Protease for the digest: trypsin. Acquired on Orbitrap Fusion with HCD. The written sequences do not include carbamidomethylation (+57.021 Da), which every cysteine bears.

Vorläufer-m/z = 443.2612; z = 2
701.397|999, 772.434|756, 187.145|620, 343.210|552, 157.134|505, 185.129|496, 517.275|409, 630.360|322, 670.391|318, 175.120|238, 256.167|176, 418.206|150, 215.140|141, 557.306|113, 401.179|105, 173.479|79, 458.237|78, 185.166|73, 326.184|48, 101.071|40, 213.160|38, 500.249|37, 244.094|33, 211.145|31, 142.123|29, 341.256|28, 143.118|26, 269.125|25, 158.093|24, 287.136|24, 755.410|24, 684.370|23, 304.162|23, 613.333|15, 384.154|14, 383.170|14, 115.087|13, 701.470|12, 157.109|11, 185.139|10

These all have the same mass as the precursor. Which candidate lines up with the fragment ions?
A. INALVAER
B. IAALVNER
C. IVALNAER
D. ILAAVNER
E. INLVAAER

IAALVNER, option B. Count the b and y ions that match: 3 for A, 9 for B, 4 for C, 5 for D and 3 for E.

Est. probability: 0.99
Peak labels: y1 (175.12), y2 (304.16), y3 (418.21), y4 (517.28), y5 (630.36), y6 (701.40), y7 (772.43), b2 (185.13), b3 (256.17), y1-H2O (157.11), y1-NH3 (158.09), y2-NH3 (287.14), y3-NH3 (401.18), y4-NH3 (500.25), y5-NH3 (613.33), y6-NH3 (684.37), y7-NH3 (755.41), a2 (157.13), int LV-CO (185.17), int LV (213.16), int NE (244.09)
Probable co-eluting peptide: TIIVDPAR (2+), giving b2 (215.14), y3 (343.21), y4 (458.24), y5 (557.31), y6 (670.39)